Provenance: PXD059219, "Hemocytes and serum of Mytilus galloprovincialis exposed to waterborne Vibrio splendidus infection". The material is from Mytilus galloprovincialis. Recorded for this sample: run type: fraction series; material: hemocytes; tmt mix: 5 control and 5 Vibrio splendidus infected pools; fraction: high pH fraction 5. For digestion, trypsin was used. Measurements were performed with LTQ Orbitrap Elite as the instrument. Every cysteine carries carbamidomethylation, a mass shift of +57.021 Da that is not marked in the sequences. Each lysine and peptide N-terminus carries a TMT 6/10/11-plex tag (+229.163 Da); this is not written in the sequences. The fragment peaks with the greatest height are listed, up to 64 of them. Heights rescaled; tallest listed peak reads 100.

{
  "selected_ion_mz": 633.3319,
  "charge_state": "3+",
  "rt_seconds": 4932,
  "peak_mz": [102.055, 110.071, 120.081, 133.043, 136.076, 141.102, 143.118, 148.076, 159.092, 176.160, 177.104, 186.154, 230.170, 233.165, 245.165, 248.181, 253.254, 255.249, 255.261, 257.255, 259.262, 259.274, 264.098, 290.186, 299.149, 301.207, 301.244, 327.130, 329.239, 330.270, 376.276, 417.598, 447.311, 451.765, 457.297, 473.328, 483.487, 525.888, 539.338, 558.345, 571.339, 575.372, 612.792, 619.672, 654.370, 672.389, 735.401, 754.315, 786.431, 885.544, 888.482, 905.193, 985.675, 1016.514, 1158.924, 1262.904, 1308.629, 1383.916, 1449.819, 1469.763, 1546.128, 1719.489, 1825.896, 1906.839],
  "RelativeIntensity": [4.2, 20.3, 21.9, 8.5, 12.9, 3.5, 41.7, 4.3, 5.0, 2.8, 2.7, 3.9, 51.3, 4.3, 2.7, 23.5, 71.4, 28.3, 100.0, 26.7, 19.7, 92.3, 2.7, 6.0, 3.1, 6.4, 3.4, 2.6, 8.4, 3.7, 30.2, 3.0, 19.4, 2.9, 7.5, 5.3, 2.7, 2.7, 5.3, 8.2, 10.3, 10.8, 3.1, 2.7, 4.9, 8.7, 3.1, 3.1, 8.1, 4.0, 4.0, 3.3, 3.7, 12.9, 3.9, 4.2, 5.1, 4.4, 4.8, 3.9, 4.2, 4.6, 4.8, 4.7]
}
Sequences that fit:
* VQNTNTEFCQAK: confident
Formula: C75[13C]8H134N20[15N]2O26S
Protein match: Programmed cell death 6-interacting protein (MGAL_10B068196, A0A8B6D9E3)
Precursor neutral mass: 1896.974 Da
Residues whose order the peaks leave open: T6-E7
Fragment ions:
m/z 102.055: imm. E
m/z 120.081: imm. F
m/z 133.043: imm. C(cam)
m/z 230.170: cleaved tag
m/z 301.244: a1
m/z 329.239: b1
m/z 376.276: y1
m/z 447.311: y2
m/z 457.297: b2
m/z 558.345: y3-NH3
m/z 571.339: b3
m/z 575.372: y3
m/z 672.389: b4
m/z 735.401: y4
m/z 786.431: b5
m/z 1016.514: b7